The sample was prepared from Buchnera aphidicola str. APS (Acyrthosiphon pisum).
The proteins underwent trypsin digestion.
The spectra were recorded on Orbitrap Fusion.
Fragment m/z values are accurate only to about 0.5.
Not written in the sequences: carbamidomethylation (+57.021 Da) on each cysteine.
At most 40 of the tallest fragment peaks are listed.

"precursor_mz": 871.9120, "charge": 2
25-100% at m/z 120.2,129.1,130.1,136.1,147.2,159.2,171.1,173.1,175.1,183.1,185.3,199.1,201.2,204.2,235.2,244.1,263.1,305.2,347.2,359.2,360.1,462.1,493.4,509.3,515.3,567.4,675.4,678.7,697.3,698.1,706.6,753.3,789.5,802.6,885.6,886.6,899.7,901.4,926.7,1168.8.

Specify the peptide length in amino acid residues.
A total of 14 residues.

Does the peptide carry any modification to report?
No modifications to list.

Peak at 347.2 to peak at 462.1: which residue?
Observed 114.9, residue mass 115.0, matched to aspartate (D).

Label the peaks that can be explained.
147.2 y1 +K | 360.1 y3 +NV | 675.4 y6 +SID | 789.5 y7 +N | 926.7 y8 +H | 1168.8 y10 +LE | 347.2 b2 +WC | 462.1 b3 +D | 129.1 y1-H2O

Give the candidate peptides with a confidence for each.
WCDLLEHNSIDNVK - confident, 99%

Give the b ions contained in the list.
b2 and b3.